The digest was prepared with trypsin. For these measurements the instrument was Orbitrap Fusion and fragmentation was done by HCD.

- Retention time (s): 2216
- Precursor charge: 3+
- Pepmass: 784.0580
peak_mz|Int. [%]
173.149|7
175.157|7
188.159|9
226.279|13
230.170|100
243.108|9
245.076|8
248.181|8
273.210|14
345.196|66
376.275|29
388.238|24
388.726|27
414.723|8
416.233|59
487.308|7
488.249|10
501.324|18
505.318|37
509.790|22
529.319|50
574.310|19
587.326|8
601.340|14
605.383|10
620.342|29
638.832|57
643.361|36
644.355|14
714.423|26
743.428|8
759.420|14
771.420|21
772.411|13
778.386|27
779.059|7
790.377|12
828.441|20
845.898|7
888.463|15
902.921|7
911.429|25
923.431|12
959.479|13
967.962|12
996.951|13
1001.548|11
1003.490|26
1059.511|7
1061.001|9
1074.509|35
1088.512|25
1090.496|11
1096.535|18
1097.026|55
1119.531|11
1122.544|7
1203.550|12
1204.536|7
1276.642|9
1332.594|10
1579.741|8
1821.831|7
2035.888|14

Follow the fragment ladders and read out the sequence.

Precursor neutral mass is 2349.152 Da (m/z 784.0580, charge state 3+).

y ions in order from the C-terminus, measured from water plus a proton (19.018):
y1 376.275: +357.257 = K(+229.16)
y2 505.318: +129.043 = E
y3 620.342: +115.024 = D
y(n) 1579.741: +959.399 = an unassigned stretch
y(n) 1821.831: +242.090 = a gap (could be N + Q, in either order)
From: last y ion; to: whole peptide (MH+); difference: 528.33 = a gap (could be L/I + W, after taking off the terminal +229.16, in either order)

b series | from N-terminus | start H+ (1.007):
b1 345.196: +344.189 = D with the terminal +229.16
b2 416.233: +71.037 = A
b3 529.319: +113.086 = L/I
b4 643.361: +114.042 = N
b5 771.420: +128.059 = Q
b6 828.441: +57.021 = G
b7 959.479: +131.038 = M
b8 1074.509: +115.030 = D
b9 1203.550: +129.041 = E
b10 1332.594: +129.044 = E

Across the two ladders, b 1332.594 to the complement of y 620.342: 398.23 = an unassigned stretch

From these steps alone: [+229.1629]-DALNQGMDEE{398.23}DEK[+229.1629]. L = Leu or Ile.

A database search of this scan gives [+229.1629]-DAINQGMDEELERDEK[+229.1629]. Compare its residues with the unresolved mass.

398.23 Da is LER, whose residues add up to 398.228.
Calculated mass 2349.152 Da; observed 2349.152 Da.

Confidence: 0.99
Marked peaks: 230.17 = whole tag, 243.11 = internal NQ, 245.08 = internal DE, 345.20 = b1, 376.28 = y1, 388.24 = a2, 388.73 = y4(2+), 416.23 = b2, 487.31 = y2-H2O, 501.32 = a3, 505.32 = y2, 509.79 = y6(2+), 529.32 = b3, 574.31 = y7(2+), 620.34 = y3, 638.83 = y8(2+), 643.36 = b4, 743.43 = a5, 759.42 = y4-NH3, 771.42 = b5, 778.39 = precursor-NH3(3+), 790.38 = y11(2+), 828.44 = b6, 845.90 = y12-NH3(2+), 888.46 = y5-NH3, 902.92 = y13-NH3(2+), 911.43 = y13(2+), 923.43 = b14(2+), 959.48 = b7, 967.96 = y14(2+), 1001.55 = y6-NH3, 1003.49 = y15(2+), 1074.51 = b8, 1203.55 = b9, 1332.59 = b10, 1579.74 = y11, 1821.83 = y13